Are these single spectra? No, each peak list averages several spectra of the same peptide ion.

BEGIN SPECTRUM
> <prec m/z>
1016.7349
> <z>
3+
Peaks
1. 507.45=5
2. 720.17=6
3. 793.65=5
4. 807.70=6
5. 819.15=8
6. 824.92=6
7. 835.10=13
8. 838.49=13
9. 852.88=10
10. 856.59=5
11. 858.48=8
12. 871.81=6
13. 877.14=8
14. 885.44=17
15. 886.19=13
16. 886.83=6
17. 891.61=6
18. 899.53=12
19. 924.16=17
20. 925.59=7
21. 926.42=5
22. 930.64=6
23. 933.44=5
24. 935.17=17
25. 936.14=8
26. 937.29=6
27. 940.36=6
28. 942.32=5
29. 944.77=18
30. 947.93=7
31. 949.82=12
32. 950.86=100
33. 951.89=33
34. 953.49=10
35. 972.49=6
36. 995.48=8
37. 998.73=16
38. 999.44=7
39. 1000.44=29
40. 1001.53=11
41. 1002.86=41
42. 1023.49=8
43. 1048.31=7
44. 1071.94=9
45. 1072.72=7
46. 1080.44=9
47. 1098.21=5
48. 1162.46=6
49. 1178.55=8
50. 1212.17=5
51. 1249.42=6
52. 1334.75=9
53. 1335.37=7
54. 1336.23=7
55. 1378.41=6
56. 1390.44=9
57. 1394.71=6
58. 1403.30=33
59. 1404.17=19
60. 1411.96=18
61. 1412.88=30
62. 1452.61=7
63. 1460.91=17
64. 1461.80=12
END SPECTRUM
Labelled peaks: y(18)++ (1098.21) | y(24)++ (1460.91) | y(17)-H3PO4++ (999.44) | y(7) or b(8) (953.49)
Peptide: (+28.03)-VHDDDEDVSSEDENETHNS(+79.97)N(+0.98)AVYYK(+28.03) (confidence 45%); else (+28.03)-VHDDDEDVSSEDENET(+79.97)HNSN(+0.98)AVYYK(+28.03) (confidence 30%); else other (confidence 25%)
The doubt is over which residue is modified.

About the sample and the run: Material from Arabidopsis thaliana was analysed. The peptide ions were fragmented by CID. Fragment m/z values are accurate only to about 0.5.